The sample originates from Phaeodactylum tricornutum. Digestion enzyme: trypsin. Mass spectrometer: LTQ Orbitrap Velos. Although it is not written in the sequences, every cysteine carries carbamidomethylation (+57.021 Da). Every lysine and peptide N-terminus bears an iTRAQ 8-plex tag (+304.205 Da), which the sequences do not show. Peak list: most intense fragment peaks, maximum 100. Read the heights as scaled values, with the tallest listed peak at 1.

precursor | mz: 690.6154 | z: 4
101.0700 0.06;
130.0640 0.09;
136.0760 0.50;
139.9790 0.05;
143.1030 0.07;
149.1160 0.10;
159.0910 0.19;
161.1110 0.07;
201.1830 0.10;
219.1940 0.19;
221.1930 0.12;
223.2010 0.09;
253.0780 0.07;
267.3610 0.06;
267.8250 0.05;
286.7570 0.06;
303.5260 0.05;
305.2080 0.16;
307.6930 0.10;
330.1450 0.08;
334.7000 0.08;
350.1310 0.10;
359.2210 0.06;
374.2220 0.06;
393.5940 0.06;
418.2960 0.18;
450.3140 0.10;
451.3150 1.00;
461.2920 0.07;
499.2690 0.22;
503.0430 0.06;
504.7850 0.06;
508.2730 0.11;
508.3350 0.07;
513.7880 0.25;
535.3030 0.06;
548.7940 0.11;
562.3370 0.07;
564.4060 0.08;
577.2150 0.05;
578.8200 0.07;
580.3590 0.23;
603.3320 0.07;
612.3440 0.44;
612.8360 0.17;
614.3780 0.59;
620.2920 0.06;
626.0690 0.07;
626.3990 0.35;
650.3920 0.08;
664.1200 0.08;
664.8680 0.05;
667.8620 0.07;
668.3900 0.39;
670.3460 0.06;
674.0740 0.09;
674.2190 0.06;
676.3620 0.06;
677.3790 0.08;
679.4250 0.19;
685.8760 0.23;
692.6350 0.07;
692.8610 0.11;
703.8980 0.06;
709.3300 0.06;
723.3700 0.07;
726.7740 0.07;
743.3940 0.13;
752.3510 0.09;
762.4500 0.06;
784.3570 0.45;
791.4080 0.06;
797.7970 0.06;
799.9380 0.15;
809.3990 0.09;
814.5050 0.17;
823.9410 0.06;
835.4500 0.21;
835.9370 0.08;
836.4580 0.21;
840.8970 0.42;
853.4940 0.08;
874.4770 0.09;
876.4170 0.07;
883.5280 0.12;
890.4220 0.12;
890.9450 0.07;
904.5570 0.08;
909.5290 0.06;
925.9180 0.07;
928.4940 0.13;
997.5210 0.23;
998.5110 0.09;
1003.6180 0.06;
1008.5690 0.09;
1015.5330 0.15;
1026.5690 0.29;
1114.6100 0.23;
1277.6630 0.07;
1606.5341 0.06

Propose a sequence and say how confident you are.
* LYSPYSVYGEVGNPDSLYK - near certain

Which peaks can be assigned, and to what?
136.0760 → immonium Y
305.2080 → intact tag
307.6930 → y2++
350.1310 → YGE internal
418.2960 → b1
451.3150 → y1
504.7850 → y6-H2O++
513.7880 → y6++
614.3780 → y2
668.3900 → b3
928.4940 → b5
997.5210 → b6-H2O
1008.5690 → y6-H2O
1015.5330 → b6
1026.5690 → y6
1114.6100 → b7
1277.6630 → b8

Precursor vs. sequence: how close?
Theoretical m/z = 690.6152, thus error = +0.4 ppm.